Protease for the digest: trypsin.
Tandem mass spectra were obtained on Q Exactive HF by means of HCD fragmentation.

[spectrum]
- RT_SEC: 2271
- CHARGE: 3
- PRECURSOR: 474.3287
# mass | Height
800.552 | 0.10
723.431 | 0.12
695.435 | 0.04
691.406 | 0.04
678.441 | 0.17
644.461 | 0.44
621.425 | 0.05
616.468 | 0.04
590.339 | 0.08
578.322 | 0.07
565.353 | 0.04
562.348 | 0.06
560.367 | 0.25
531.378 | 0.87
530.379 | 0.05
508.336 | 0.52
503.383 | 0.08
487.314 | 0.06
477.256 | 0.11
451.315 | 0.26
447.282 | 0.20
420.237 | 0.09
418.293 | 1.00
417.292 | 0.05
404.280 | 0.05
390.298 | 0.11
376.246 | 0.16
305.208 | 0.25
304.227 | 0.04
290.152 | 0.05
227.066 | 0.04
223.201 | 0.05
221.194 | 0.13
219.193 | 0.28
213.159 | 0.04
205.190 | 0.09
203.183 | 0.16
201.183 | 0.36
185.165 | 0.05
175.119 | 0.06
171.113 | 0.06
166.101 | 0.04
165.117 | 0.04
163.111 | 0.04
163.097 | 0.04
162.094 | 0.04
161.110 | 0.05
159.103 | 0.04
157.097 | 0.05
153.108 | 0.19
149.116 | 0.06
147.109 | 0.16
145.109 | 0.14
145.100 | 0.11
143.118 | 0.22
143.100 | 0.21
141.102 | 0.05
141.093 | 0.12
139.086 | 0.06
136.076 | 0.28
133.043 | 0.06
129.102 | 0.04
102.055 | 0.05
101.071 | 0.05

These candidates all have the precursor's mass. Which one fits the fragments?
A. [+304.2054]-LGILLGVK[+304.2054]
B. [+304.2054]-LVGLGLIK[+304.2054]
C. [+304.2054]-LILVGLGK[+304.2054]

Option C, [+304.2054]-LILVGLGK[+304.2054]. How many b and y ions does each candidate match? 3 for A, 2 for B and 8 for C.

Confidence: high, 99%
Ions assigned: {"129.102": "int VG-CO", "143.118": "int GL-CO", "157.097": "int VG", "171.113": "int GL", "185.165": "int LV-CO", "213.159": "int LV", "305.208": "intact tag", "390.298": "a_1", "418.293": "b_1", "451.315": "y_1", "503.383": "a_2", "508.336": "y_2", "531.378": "b_2", "616.468": "a_3", "621.425": "y_3", "644.461": "b_3", "678.441": "y_4", "800.552": "b_5"}